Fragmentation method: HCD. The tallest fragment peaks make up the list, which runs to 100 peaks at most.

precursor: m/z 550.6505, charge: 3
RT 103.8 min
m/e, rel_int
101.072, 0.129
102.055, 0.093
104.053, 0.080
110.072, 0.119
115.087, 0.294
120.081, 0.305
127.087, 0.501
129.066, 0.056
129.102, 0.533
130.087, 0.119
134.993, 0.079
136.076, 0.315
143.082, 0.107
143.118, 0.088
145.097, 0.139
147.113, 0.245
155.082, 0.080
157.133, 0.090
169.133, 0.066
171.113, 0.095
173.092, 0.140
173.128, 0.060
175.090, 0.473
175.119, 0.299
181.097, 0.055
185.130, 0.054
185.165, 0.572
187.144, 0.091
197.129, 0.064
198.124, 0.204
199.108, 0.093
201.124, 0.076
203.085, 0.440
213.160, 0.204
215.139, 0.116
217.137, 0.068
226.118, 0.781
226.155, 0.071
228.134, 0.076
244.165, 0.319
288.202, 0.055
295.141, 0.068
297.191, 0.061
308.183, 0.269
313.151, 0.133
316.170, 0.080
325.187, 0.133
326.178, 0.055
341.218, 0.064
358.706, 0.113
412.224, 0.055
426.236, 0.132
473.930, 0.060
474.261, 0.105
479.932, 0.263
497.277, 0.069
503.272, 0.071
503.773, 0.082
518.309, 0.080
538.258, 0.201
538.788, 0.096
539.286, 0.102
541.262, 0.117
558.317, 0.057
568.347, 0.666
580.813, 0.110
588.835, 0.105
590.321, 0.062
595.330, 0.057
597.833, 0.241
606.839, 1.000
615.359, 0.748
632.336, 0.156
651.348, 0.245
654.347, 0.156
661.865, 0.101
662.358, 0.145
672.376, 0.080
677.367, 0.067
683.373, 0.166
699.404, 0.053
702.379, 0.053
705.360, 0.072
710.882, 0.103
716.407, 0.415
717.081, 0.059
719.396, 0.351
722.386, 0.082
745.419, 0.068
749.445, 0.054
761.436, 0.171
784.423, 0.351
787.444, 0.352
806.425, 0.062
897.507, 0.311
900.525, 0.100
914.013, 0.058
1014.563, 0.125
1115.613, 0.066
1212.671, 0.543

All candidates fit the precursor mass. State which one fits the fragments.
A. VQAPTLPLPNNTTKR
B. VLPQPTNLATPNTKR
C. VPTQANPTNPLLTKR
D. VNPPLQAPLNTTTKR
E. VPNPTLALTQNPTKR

Final answer: B, VLPQPTNLATPNTKR. Matched b and y ion counts: 3 for A, 15 for B, 4 for C, 1 for D and 4 for E.

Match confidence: high
Peak annotations: 606.839 [y11(2+)]; 615.359 [y5]; 185.165 [a2]; 1212.671 [y11]; 716.407 [y6]; 787.444 [y7]; 719.396 [y13(2+)]; 175.119 [y1]; 308.183 [y5(2+)]; 479.932 [y13(3+)]; 651.348 [int(PQPTNL)]; 597.833 [y11-18(2+)]; 213.160 [b2]; 538.258 [int(PQPTN)]; 662.358 [y12-17(2+)]; 313.151 [int(PTN)]; 426.236 [int(PTNL)]; 101.072 [imm Q]; 1014.563 [y9]; 358.706 [y6(2+)]; 710.882 [y13-17(2+)]; 661.865 [y12-18(2+)]; 900.525 [y8]; 518.309 [y4]; 295.141 [int(PTN-18)]; 1115.613 [y10]; 558.317 [y10(2+)]
Likely interfering peptide: AMLTDPGAVPK, 2+, precursor 550.30. Ions: 147.113 [y1]; 203.085 [b2]; 244.165 [y2]; 316.170 [b3]; 568.347 [y6]; 683.373 [y7]; 784.423 [y8]; 897.507 [y9]